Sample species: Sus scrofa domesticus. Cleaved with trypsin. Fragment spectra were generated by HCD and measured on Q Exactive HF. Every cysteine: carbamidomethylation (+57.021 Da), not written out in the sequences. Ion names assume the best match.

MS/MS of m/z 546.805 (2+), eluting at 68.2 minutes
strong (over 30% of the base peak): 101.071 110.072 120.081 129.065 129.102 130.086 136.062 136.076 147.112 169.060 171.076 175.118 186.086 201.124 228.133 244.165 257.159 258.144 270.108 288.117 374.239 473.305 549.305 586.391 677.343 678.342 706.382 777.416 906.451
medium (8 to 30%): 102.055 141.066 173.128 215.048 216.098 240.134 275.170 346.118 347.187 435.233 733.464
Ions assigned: [(147.112, "y1 +K"), (275.170, "y2 +Q"), (374.239, "y3 +V"), (473.305, "y4 +V"), (586.391, "y5 +I"), (733.464, "y6 +F"), (129.065, "b2 +GA"), (216.098, "b3 +S"), (129.102, "y1-H2O"), (130.086, "y1-NH3"), (257.159, "y2-H2O"), (258.144, "y2-NH3"), (101.071, "a2"), (120.081, "immonium F")]
Assignment: GASGSFIVVQK 0.99
PTMs: none; Formula: C49H81N13O15; Calculated monoisotopic mass: 1091.5975 Da; Intensity explained: 41%; Cleavages seen: 8 of 10; Neutral mass: 1091.595 Da; Stretches of unproven order: G1-A2, G4-S5